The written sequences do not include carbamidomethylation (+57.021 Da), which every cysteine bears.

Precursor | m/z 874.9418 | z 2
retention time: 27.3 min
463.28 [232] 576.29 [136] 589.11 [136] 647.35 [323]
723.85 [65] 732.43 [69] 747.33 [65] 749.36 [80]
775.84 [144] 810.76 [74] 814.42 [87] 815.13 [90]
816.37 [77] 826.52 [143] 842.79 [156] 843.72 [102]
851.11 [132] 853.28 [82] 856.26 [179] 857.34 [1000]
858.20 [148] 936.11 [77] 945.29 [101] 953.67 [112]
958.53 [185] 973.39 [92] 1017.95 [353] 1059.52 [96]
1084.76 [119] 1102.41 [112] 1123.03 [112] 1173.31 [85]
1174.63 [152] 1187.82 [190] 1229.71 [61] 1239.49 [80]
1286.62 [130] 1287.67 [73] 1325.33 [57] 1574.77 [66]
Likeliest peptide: VVSM[+15.9949]EQTTPIALGCAR (almost certain)
Formula: C72H125N21O25S2
Theoretical neutral mass: 1747.8597 Da
Mass error: +5.3 ppm
Backbone bonds with an ion: 9 of 15
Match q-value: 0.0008
Protein: fructose-bisphosphatase (1F7.270, Q586C9)
Position in protein: 302-317
Residues whose order the peaks leave open: M4-Q6, P9-I10, G13-A15
Fragment ions: {"857.34": "y8", "647.35": "y6", "463.28": "y4", "958.53": "y9", "858.20": "y8 iso1", "775.84": "y14++", "576.29": "y5", "1286.62": "b12", "1102.41": "b10", "1059.52": "y10", "1287.67": "b12 iso1", "732.43": "y13++", "1574.77": "b15"}

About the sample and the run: The sample was prepared from Trypanosoma brucei. The study examines whether the Trypanosoma brucei zinc-finger protein UMSBP2 acts as a chromatin remodeler. Proteins binding UMSBP2 were captured from cell lysate on an affinity column carrying UMSBP2, eluted with high salt, separated by SDS-PAGE, and gel bands were identified by LC-MS/MS. Conditions of this sample: material: cell lysate; treatment: affinity pull-down with TbUMSBP2 bait; extract: high-salt eluate, SDS-PAGE gel band, tryptic digest. The protein sample was treated with trypsin for digestion. Instrument: LTQ Orbitrap, CID. Fragment m/z values are accurate only to about 0.5.